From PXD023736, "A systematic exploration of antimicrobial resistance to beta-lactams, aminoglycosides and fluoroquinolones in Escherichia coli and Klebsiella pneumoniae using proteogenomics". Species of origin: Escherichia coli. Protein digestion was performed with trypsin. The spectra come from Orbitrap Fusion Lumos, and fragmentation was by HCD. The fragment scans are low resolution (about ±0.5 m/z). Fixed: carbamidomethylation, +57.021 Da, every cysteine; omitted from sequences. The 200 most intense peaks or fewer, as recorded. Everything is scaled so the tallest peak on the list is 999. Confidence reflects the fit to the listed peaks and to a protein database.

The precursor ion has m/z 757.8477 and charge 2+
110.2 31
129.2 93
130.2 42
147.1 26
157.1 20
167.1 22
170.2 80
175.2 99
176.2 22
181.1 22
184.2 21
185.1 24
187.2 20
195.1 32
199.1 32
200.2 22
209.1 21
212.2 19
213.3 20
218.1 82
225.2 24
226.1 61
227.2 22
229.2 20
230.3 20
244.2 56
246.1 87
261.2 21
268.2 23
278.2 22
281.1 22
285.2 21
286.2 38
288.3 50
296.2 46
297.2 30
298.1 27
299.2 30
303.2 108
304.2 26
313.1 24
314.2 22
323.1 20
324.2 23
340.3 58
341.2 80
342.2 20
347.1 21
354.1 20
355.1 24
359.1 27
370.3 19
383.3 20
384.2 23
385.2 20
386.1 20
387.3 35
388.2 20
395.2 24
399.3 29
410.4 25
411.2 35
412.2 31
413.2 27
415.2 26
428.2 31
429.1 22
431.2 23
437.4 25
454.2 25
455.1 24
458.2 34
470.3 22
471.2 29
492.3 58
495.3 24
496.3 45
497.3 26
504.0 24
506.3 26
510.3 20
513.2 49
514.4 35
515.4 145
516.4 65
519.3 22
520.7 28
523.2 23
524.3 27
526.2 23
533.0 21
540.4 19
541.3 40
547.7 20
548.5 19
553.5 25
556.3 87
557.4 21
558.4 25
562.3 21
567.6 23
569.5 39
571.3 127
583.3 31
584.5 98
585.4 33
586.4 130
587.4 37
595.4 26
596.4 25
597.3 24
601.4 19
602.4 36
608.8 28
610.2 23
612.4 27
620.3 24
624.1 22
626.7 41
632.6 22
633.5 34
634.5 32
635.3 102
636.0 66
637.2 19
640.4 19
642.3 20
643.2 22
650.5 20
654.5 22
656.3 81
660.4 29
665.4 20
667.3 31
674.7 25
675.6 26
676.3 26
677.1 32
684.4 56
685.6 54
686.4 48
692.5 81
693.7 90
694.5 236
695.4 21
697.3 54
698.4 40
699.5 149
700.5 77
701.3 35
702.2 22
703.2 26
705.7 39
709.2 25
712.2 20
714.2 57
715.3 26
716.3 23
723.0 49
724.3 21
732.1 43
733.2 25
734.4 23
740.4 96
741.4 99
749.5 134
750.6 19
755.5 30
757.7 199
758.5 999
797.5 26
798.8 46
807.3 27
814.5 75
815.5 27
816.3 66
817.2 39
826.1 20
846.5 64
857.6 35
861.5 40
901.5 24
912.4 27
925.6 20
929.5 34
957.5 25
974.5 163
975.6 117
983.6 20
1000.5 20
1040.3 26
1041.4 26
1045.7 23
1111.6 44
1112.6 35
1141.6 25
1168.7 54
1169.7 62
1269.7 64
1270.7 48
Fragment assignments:
y1 147.1
y2 303.2
y4 515.4
y5 586.4
y6 699.5
y7 814.5
y8 974.5
y9 1111.6
y9²⁺ 556.3
y10 1168.7
y11²⁺ 635.3
b2 246.1
b3 347.1
b5 541.3
b7 816.3
b8 929.5
b9 1000.5
y1-H2O 129.2
y2-NH3 286.2
b4-H2O 386.1
b5-H2O 523.2
b5-NH3 524.3
a2 218.1
a5 513.2
H immonium 110.2
y4 M+1 516.4
y5 M+1 587.4
y6 M+1 700.5
y7 M+1 815.5
b7 M+1 817.2
y8 M+1 975.6
y9 M+1 1112.6
Shortlist: {"NMTGHCDIAPDRK": 0.99}
Mods: only the fixed ones | Formula: C60H99N21O21S2 | Calculated mass: 1513.6766 Da | Precursor error: +2.8 ppm | Matched intensity: 23% | Bond coverage: 10 of 12 | Species: Escherichia coli | Neutral mass: 1513.681 Da | Residues whose order the peaks leave open: N1-M2, P10-D11